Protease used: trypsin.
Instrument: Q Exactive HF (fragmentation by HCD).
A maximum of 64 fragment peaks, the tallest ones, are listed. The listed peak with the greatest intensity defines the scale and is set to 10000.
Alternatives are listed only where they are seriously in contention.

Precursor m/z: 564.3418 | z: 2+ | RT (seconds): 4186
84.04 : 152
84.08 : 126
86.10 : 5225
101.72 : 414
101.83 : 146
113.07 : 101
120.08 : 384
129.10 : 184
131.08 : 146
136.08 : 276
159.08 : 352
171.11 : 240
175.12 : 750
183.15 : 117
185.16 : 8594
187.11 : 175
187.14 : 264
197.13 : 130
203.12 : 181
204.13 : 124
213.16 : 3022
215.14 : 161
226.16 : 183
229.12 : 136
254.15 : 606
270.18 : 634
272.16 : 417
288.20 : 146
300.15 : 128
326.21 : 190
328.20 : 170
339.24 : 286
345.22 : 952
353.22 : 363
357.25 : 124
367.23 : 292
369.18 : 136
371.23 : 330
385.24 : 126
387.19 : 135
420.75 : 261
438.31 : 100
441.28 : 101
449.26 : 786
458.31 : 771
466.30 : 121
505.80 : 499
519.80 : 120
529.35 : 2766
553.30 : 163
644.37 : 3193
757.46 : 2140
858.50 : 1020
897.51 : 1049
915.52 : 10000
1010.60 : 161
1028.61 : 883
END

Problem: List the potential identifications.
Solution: VLGTLDALGLR, 0.99

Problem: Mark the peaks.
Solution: 175.12: y1 | 288.20: y2 | 345.22: y3 | 458.31: y4 | 529.35: y5 | 644.37: y6 | 757.46: y7 | 858.50: y8 | 915.52: y9 | 1028.61: y10 | 213.16: b2 | 270.18: b3 | 371.23: b4 | 328.20: y3-NH3 | 441.28: y4-NH3 | 420.75: y8-H2O²⁺ | 897.51: y9-H2O | 449.26: y9-H2O²⁺ | 1010.60: y10-H2O | 505.80: y10-H2O²⁺ | 353.22: b4-H2O | 466.30: b5-H2O | 185.16: a2 | 131.08: int(GT-CO) | 159.08: int(GT) | 171.11: int(LG) | 187.14: int(TL-CO) | 197.13: int(TL-H2O) | 215.14: int(TL) | 229.12: int(LD) | 254.15: int(LGT-H2O) | 272.16: int(LGT) | 300.15: int(LDA) | 385.24: int(LGTL) | 387.19: int(GTLD) | 86.10: imm(L/I)

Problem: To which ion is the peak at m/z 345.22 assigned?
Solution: Assignment for m/z 345.22: y3, i.e. the last 3 residues (GLR), charge 1+.